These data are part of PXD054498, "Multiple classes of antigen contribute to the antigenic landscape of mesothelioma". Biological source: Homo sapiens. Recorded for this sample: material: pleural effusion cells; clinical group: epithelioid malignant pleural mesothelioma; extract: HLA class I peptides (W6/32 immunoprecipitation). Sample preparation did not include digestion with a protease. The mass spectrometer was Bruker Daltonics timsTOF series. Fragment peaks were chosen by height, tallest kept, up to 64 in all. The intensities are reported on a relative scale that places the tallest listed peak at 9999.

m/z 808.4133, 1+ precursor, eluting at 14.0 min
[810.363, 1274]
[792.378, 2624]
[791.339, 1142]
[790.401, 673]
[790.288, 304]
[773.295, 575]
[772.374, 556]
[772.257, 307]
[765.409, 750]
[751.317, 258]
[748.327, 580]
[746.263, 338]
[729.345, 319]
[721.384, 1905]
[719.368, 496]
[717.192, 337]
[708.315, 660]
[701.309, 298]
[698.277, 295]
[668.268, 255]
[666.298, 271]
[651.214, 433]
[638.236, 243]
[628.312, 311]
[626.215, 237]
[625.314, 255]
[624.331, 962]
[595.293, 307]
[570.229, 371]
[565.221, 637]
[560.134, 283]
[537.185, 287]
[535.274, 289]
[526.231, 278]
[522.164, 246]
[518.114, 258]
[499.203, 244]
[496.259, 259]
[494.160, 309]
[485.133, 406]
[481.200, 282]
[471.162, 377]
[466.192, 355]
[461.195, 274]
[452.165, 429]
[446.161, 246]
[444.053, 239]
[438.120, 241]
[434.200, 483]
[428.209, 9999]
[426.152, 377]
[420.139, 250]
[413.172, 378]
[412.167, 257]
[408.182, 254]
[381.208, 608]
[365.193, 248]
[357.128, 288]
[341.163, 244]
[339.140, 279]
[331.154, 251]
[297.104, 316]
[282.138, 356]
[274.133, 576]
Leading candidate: SPPVPGPSA [0.99]
Mods: none
Mass error: -8.2 ppm
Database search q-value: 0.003
Organism: Homo sapiens
Order not shown by the fragments: P7-S8
Peak identities: [(274.133, "y3"), (282.138, "b3"), (331.154, "y4"), (381.208, "b4"), (428.209, "y5"), (535.274, "b6"), (624.331, "y7"), (719.368, "b8"), (721.384, "y8"), (790.401, "prec-H2O")]